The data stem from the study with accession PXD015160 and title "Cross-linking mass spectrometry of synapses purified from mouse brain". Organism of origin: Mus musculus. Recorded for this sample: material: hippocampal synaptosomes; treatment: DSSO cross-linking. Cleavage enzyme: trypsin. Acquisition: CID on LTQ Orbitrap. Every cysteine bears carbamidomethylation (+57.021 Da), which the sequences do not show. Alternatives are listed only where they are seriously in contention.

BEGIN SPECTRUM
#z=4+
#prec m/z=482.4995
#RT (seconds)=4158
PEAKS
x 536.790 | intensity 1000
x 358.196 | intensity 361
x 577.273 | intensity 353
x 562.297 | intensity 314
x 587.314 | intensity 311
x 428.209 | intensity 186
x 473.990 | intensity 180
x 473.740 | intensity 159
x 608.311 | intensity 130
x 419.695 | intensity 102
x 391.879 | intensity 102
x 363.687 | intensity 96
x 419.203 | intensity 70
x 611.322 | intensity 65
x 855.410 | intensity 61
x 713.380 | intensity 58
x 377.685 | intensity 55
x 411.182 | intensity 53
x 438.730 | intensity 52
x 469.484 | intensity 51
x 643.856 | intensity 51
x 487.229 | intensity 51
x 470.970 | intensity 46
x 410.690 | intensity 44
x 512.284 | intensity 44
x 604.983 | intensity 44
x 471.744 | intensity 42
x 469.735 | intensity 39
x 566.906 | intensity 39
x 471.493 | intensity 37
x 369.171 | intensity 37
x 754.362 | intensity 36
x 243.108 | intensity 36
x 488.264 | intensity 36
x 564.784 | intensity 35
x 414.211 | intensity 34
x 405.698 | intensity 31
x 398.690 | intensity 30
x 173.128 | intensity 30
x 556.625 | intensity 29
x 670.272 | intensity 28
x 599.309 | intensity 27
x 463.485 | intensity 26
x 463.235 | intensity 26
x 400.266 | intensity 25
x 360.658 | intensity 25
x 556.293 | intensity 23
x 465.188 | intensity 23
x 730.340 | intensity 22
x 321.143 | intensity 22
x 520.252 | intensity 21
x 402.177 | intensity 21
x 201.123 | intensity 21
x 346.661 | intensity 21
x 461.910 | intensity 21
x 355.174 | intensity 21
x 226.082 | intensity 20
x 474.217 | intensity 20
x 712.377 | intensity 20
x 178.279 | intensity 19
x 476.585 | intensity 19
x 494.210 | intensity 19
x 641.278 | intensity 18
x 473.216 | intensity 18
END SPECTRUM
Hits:
  NQNHFITPVSTLERDR | 0.99
Mods: none | Elemental formula: C82H131N27O27 | Calculated monoisotopic mass: 1925.9708 Da | Error: -1.0 ppm | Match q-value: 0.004 | Taxon: Mus musculus | Neutral mass: 1925.969 Da | Termini: one end was not made by the enzyme | Order not fixed by the main ion series: N3-H4, S10-R16
Ion assignments:
m/z 226.08: b2-NH3
m/z 243.11: b2
m/z 321.14: b5^2
m/z 358.20: y9^3
m/z 369.17: b6-NH3^2
m/z 377.69: b6^2
m/z 391.88: y10^3
m/z 419.20: b7-H2O^2
m/z 419.70: b7-NH3^2
m/z 428.21: b7^2
m/z 438.73: y7^2
m/z 488.26: y8^2
m/z 494.21: b4
m/z 536.79: y9^2
m/z 562.30: y14^3
m/z 587.31: y10^2
m/z 604.98: y15^3
m/z 641.28: b5
m/z 643.86: y11^2
m/z 754.36: b6
m/z 855.41: b7